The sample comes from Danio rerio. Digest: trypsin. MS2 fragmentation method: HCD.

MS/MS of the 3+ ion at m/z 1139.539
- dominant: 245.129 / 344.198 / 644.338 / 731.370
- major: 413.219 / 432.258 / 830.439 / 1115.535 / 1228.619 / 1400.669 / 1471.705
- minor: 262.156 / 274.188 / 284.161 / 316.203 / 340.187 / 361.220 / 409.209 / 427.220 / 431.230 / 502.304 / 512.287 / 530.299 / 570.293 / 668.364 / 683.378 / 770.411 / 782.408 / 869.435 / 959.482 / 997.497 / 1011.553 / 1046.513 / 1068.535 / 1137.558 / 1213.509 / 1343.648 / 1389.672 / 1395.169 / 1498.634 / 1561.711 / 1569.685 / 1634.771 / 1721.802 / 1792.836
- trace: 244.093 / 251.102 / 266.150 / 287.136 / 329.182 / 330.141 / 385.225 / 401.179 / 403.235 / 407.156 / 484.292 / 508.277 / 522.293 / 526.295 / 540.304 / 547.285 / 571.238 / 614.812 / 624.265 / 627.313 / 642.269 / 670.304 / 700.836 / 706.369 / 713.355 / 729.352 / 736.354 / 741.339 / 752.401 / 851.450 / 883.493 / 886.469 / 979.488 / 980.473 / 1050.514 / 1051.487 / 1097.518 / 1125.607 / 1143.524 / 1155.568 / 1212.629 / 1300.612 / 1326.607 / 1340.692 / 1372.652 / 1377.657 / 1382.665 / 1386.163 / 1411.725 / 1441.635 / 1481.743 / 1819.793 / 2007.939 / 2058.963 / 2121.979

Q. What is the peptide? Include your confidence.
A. SVPFVPELSLQNSQASYAGDLS[+79.9663]SEVSPDASVR 99%

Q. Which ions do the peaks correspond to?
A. {"244.09": "internal AGD", "245.13": "internal PF", "251.10": "internal SY", "266.15": "b3-H2O", "274.19": "y2", "284.16": "b3", "287.14": "internal SQA", "329.18": "internal SLQ", "330.14": "internal QNS", "340.19": "internal PEL", "344.20": "y3-NH3", "361.22": "y3", "401.18": "internal NSQA", "403.24": "a4", "407.16": "internal YAGD", "413.22": "b4-H2O", "427.22": "internal PELS", "431.23": "b4", "432.26": "y4", "502.30": "a5", "512.29": "b5-H2O", "530.30": "b5", "540.30": "internal PELSL", "547.29": "y5", "570.29": "internal PFVPE", "614.81": "y12-H3PO4++", "627.31": "y6-NH3", "644.34": "y6", "668.36": "internal PELSLQ", "683.38": "internal PFVPEL", "700.84": "y14-H3PO4++", "713.36": "y7-H2O", "731.37": "y7", "736.35": "y15-H3PO4++", "830.44": "y8", "959.48": "y9", "1046.51": "y10", "1115.54": "y11-H3PO4", "1213.51": "y11", "1228.62": "y12-H3PO4", "1326.61": "y12", "1343.65": "y13-H3PO4", "1395.17": "y27-H3PO4++", "1400.67": "y14-H3PO4", "1441.64": "y13", "1471.71": "y15-H3PO4", "1498.63": "y14", "1569.69": "y15", "1634.77": "y16-H3PO4", "1721.80": "y17-H3PO4", "1792.84": "y18-H3PO4", "1819.79": "y17", "2007.94": "y20-H3PO4", "2121.98": "y21-H3PO4"}